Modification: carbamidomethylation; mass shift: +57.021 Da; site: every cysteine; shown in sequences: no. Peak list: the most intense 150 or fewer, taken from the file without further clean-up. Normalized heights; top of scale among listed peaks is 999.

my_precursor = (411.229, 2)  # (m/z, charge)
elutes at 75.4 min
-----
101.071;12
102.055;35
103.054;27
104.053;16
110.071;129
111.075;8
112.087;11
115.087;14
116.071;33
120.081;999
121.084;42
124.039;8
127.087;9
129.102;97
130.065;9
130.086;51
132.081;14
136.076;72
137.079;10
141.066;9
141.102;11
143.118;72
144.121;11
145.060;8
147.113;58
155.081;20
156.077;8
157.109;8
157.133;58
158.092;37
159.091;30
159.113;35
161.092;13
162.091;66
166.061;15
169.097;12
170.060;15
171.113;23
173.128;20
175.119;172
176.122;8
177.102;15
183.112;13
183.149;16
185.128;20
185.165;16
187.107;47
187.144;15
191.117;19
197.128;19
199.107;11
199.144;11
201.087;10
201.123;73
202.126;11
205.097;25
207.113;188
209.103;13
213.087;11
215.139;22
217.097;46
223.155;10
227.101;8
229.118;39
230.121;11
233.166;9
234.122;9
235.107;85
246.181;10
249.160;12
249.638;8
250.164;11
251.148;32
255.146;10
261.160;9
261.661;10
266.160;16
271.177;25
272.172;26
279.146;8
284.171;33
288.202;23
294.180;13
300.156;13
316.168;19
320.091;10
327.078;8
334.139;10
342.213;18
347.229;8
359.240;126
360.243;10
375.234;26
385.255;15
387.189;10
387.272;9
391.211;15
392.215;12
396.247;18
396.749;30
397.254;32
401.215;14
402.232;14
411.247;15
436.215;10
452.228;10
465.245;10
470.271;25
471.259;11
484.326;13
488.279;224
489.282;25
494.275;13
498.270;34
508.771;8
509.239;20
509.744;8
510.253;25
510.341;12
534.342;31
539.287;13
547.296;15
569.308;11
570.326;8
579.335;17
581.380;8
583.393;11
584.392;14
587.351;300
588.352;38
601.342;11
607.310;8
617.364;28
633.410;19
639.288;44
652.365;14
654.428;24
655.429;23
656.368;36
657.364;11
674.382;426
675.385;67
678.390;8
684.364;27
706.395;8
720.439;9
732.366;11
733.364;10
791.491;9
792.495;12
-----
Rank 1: FSVEALR 0.99
Modifications: none
Theoretical neutral mass: 820.4443 Da
Matched intensity: 61%
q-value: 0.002
Source protein: Beta-galactoside alpha-2,6-sialyltransferase 1 (St6gal1, Q64685)
Taxon: Mus musculus
Neutral mass: 820.443 Da
Residues the ladder does not order: none
Marked peaks: imm(E) 102.055 | imm(R-NH3) 112.087 | imm(F) 120.081 | imm(F) isotope 121.084 | y1-H2O 157.109 | internal AL-CO 157.133 | y1-NH3 158.092 | internal SV-CO 159.113 | internal SV-H2O 169.097 | y1 175.119 | y1 isotope 176.122 | internal AL 185.128 | internal SV 187.107 | internal EA 201.087 | internal VE-CO 201.123 | internal VE-CO isotope 202.126 | a2 207.113 | b2-H2O 217.097 | internal VE 229.118 | internal VE isotope 230.121 | b2 235.107 | y2-NH3 271.177 | y2 288.202 | y5^2+ 294.180 | internal VEA 300.156 | b3-H2O 316.168 | y3-NH3 342.213 | y3 359.240 | y3 isotope 360.243 | internal SVEA 387.189 | y4-H2O 470.271 | y4-NH3 471.259 | y4 488.279 | y4 isotope 489.282 | y5-NH3 570.326 | y5 587.351 | y5 isotope 588.352 | y6-H2O 656.368 | y6 674.382 | y6 isotope 675.385

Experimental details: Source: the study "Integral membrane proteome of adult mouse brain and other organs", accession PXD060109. The sample originates from Mus musculus. The sample: genotype: wild type; material: spleen; extract: integral membrane fraction (carbonate-extracted); time: adult. Proteolysis was carried out with trypsin.